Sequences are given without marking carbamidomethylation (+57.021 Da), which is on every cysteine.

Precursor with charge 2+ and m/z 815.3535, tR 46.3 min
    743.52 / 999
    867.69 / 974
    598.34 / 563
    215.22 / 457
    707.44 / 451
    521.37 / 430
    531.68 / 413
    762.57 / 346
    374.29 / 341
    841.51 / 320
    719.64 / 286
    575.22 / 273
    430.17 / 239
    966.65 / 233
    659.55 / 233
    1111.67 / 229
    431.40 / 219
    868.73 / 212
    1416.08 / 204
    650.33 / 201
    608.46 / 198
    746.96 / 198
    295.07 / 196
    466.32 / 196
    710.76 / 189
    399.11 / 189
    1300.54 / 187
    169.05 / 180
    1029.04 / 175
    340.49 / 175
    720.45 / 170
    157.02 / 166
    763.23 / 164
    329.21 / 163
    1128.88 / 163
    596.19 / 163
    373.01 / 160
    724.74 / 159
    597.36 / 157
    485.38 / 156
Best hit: EISSCSVCGEFQAR (very high, 99%)
Precursor mass error: +0.1 ppm
Explained intensity: 36%
Cleavages seen: 7 of 13
Protein match: Serine--tRNA ligase (serS, A9VY49)
Fragment matches: 374.29 [y3], 521.37 [y4], 650.33 [y5], 707.44 [y6], 867.69 [y7], 966.65 [y8], 1300.54 [y11], 598.34 [y10-H2O++], 215.22 [a2], 868.73 [y7 M+1]

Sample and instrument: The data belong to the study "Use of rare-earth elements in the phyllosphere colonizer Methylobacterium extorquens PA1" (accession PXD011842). Sample from Methylorubrum extorquens PA1. Sample conditions: strain: PA1; material: bacterial cells. Digestion was done with trypsin. Acquisition: HCD on Orbitrap Fusion. Fragment m/z values are accurate only to about 0.5.